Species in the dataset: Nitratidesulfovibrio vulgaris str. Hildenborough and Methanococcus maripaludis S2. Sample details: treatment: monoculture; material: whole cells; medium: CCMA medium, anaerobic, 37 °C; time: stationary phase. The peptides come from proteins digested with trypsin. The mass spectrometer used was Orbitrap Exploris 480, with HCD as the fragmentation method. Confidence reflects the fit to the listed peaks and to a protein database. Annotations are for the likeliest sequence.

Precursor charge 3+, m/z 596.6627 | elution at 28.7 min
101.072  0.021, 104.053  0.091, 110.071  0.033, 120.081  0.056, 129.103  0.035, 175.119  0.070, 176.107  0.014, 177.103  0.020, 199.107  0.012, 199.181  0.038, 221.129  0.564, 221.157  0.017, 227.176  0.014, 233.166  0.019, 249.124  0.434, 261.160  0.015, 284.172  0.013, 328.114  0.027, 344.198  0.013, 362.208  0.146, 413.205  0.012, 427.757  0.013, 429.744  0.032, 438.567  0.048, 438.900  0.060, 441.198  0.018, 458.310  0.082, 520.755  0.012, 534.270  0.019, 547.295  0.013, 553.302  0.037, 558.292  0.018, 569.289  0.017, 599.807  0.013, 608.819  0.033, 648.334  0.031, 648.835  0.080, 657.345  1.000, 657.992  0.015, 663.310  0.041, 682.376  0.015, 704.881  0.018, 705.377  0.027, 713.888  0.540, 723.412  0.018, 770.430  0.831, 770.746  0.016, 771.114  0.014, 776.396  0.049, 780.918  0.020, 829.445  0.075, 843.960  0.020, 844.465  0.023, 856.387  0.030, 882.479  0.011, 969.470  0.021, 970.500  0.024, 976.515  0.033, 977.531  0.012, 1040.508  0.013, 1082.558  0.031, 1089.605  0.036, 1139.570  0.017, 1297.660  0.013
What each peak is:
| m/z | ion |
|---|---|
| 175.119 | y1 +R |
| 458.310 | y4 +LAV |
| 429.744 | y7²⁺ +ERD |
| 558.292 | y9²⁺ +QE |
| 608.819 | y10²⁺ +T |
| 657.345 | y11²⁺ +P |
| 713.888 | y12²⁺ +L |
| 770.430 | y13²⁺ +I |
| 843.960 | y14²⁺ +F |
| 249.124 | b2 +TF |
| 362.208 | b3 +I |
| 970.500 | y8-NH3 |
| 648.334 | y11-H2O²⁺ |
| 648.835 | y11-NH3²⁺ |
| 704.881 | y12-H2O²⁺ |
| 705.377 | y12-NH3²⁺ |
| 344.198 | b3-H2O |
| 599.807 | b10-NH3²⁺ |
| 221.129 | a2 |
| 199.107 | PT internal |
| 199.181 | IL-CO internal |
| 227.176 | IL internal |
| 233.166 | FI-CO internal |
| 261.160 | FI internal |
| 101.072 | immonium Q |
| 120.081 | immonium F |
| 844.465 | y14²⁺ M+1 |
Leading candidate: TFILPTQEERDLAVR
Est. probability: 99%
Modified residues: none
Formula: C79H130N22O25
Intensity explained: 81%
Backbone bonds with an ion: 9 of 14
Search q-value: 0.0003
Source protein: Amidophosphoribosyltransferase (purF, Q6LY47)
Protein positions: 317-331
Organism: Methanococcus maripaludis